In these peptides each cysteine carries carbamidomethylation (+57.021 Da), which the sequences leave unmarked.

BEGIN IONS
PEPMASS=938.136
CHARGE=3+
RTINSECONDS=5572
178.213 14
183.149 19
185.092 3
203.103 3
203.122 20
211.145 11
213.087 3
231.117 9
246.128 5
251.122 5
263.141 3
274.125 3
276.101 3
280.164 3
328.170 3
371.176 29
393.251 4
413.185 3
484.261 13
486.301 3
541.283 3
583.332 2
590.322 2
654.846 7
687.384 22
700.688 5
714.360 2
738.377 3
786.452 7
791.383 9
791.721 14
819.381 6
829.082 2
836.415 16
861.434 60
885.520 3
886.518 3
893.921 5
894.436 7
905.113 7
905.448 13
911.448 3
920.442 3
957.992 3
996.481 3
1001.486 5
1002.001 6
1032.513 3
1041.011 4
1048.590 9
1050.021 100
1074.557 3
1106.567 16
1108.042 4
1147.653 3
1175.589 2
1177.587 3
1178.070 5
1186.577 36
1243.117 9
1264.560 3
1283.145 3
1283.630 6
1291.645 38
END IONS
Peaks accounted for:
m/z 996.481: y9
m/z 654.846: y12++
m/z 836.415: y15++
m/z 893.921: y16++
m/z 957.992: y17++
m/z 1001.486: y18++
m/z 1050.021: y19++
m/z 1106.567: y20++
m/z 1186.577: y21++
m/z 1243.117: y22++
m/z 829.082: y22+++
m/z 1291.645: y23++
m/z 861.434: y23+++
m/z 905.113: y24+++
m/z 231.117: b2
m/z 328.170: b3
m/z 714.360: b6
m/z 1041.011: y19-H2O++
m/z 1177.587: y21-H2O++
m/z 1178.070: y21-NH3++
m/z 1283.145: y23-NH3++
m/z 203.122: a2
m/z 183.149: int(PI-CO)
m/z 185.092: int(PS)
m/z 211.145: int(PI)
m/z 246.128: int(IC-CO)
m/z 263.141: int(YV)
m/z 274.125: int(IC)
m/z 371.176: int(PIC)
m/z 484.261: int(PICL)
m/z 905.448: y24+++ iso1
Assignment: VMPICLPSKDYAEVGRVGYVSGW(+15.99)GR
How sure: 35%
Neutral mass: 2811.386 Da

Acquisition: Sample organism: Macaca mulatta. Recorded for this sample: material: depleted plasma; health: cortical injury of primary motor cortex; time: 14 days after injury (before second infusion). Proteins were cut into peptides with trypsin. Tandem mass spectra were obtained on Orbitrap Fusion Lumos by means of HCD fragmentation.